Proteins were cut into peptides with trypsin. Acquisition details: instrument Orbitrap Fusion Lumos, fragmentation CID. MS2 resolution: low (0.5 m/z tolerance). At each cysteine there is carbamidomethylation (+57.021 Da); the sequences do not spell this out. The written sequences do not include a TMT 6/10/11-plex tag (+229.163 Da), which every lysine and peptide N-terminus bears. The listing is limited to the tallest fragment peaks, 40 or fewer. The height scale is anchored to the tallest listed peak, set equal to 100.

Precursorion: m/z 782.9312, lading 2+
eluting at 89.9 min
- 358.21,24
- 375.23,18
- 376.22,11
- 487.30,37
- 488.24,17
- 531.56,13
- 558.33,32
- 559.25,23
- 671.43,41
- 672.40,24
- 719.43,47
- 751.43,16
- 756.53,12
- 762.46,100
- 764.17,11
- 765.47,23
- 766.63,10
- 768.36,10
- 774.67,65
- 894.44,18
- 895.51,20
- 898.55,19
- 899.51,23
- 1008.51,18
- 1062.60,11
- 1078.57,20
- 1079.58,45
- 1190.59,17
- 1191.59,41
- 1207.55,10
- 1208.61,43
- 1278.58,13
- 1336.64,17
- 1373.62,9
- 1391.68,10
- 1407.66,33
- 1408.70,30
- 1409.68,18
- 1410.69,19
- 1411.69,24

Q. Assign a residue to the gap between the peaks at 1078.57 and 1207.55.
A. Gap of 128.98 observed, consistent with residue mass 129.04 for glutamate (E).

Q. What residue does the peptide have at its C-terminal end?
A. It is arginine (R).

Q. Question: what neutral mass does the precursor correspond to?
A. Neutral mass: 1563.848 Da; formula: (m/z − 1.00728) × 2.

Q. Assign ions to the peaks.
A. 358.21 -> b1, 375.23 -> y3, 487.30 -> b2, 558.33 -> b3, 671.43 -> b4, 672.40 -> b4 isotope, 756.53 -> a5, 894.44 -> y7, 898.55 -> b6, 1078.57 -> y9, 1190.59 -> b8, 1207.55 -> y10

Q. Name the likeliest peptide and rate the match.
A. QEAILNYESLR
Confidence: almost certain, 99%